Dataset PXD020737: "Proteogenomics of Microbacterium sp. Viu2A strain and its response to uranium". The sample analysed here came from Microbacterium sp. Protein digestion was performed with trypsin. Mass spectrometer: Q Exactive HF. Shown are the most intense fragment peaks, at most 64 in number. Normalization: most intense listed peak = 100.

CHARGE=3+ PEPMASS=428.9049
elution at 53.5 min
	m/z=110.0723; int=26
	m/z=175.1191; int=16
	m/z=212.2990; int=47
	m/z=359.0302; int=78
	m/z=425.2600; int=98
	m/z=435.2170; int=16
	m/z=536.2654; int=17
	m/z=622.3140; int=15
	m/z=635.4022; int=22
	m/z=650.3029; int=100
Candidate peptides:
1. RFMTNPIHIR (secure, 99%)
PTMs: none
Chemical formula: C57H93N19O13S
Mass error: +0.6 ppm
Explained intensity: 71%
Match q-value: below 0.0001
Order not fixed by the main ion series: R1-M3, P6-I7, H8-I9
Fragment matches:
	m/z=110.0723; int=26; ion=immonium H
	m/z=175.1191; int=16; ion=y1
	m/z=212.2990; int=47; ion=none
	m/z=359.0302; int=78; ion=none
	m/z=425.2600; int=98; ion=y3
	m/z=435.2170; int=16; ion=b3
	m/z=536.2654; int=17; ion=b4
	m/z=622.3140; int=15; ion=a5
	m/z=635.4022; int=22; ion=y5
	m/z=650.3029; int=100; ion=b5